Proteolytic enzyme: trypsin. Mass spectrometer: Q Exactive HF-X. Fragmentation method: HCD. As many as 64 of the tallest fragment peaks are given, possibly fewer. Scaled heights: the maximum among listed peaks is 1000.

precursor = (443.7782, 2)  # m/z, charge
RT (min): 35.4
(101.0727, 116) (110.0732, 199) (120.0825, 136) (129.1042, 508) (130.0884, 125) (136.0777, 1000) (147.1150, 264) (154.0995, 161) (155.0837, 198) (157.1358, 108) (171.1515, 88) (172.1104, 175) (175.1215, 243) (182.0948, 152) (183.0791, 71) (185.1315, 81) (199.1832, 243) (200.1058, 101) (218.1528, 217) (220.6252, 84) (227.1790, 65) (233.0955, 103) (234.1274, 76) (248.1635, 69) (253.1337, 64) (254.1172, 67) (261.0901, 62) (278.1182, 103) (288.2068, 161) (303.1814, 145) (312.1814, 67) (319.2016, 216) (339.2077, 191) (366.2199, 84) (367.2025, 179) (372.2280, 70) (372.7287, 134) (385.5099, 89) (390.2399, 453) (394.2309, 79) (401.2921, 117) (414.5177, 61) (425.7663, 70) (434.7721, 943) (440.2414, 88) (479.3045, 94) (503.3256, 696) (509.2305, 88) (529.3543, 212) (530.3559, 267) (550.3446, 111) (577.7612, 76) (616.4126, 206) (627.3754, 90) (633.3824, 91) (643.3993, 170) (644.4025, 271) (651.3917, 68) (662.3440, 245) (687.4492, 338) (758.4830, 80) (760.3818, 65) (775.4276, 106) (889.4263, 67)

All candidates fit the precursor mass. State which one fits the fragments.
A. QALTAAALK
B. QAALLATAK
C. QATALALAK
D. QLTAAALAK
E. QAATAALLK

B fits best.

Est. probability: 99%
What each peak is:
| m/z | ion |
|---|---|
| 101.0727 | a1 |
| 129.1042 | y1-H2O |
| 130.0884 | y1-NH3 |
| 147.1150 | y1 |
| 157.1358 | internal-AL-CO |
| 172.1104 | a2 |
| 182.0948 | b2-H2O |
| 183.0791 | b2-NH3 |
| 185.1315 | internal-AL |
| 199.1832 | internal-LL-CO |
| 200.1058 | b2 |
| 218.1528 | y2 |
| 227.1790 | internal-LL |
| 253.1337 | b3-H2O |
| 254.1172 | b3-NH3 |
| 319.2016 | y3 |
| 366.2199 | b4-H2O |
| 367.2025 | b4-NH3 |
| 372.2280 | y4-H2O |
| 390.2399 | y4 |
| 434.7721 | prec-H2O^2 |
| 479.3045 | b5-H2O |
| 503.3256 | y5 |
| 550.3446 | b6-H2O |
| 616.4126 | y6 |
| 651.3917 | b7-H2O |
| 687.4492 | y7 |
| 758.4830 | y8 |